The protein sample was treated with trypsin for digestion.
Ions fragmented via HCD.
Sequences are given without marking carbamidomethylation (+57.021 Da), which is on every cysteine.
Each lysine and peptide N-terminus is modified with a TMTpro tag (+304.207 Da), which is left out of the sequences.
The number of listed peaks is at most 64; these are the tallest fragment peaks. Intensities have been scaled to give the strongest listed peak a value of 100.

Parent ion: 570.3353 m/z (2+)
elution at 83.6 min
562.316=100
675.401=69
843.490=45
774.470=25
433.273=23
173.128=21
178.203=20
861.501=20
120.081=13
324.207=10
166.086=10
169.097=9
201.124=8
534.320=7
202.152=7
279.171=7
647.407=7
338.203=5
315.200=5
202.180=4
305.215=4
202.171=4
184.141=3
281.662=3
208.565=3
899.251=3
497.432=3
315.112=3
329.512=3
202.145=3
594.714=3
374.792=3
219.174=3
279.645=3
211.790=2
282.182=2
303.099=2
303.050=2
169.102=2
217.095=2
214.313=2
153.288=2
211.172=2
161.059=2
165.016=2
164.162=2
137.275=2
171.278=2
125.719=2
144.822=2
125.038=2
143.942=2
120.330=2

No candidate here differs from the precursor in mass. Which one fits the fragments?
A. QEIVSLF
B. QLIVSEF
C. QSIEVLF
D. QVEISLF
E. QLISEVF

A fits best.

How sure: 99%
Fragment matches:
b2 562.316
b3 675.401
b5-H2O 843.490
b4 774.470
b1 433.273
internal SL-CO 173.128
b5 861.501
immonium F 120.081
y1 166.086
internal SL 201.124
a2 534.320
y2 279.171
a3 647.407
tag ion 305.215